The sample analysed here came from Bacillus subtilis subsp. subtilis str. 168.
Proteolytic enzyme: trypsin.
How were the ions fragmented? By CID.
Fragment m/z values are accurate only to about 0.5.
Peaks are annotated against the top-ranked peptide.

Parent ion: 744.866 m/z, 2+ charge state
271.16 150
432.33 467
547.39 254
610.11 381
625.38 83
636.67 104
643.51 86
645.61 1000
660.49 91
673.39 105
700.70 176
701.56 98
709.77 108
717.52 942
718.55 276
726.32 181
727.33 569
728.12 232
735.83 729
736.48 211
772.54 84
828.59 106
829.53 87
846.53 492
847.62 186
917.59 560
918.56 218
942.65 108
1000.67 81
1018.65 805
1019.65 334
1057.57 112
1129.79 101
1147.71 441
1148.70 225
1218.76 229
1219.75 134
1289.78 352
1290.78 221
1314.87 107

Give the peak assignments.
432.33 y3, 547.39 y4, 660.49 y5, 717.52 y6, 846.53 y7, 917.59 y8, 1018.65 y9, 1147.71 y10, 1218.76 y11, 610.11 y11²⁺, 1289.78 y12, 645.61 y12²⁺, 709.77 y13²⁺, 271.16 b3, 643.51 b7, 772.54 b8, 942.65 b10, 1057.57 b11, 1314.87 b13, 828.59 y7-H2O, 1000.67 y9-H2O, 636.67 y12-H2O²⁺, 625.38 b7-H2O, 735.83 parent-H2O²⁺, 718.55 y6 13C, 847.62 y7 13C, 918.56 y8 13C, 1019.65 y9 13C, 1148.70 y10 13C, 1219.75 y11 13C, 1290.78 y12 13C

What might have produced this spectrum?
AQAAETAEGIDKER [0.99]

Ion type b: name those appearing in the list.
b3, b7, b8, b10, b11 and b13.

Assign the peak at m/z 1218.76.
The ion y11 gives the peak at m/z 1218.76; it corresponds to the last 11 residues (AETAEGIDKER), charge 1+.

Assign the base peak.
m/z 645.61 is assigned as y12²⁺, that is, the last 12 residues (AAETAEGIDKER), charge 2+.

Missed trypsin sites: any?
No cut occurred after K12, so the count is 1.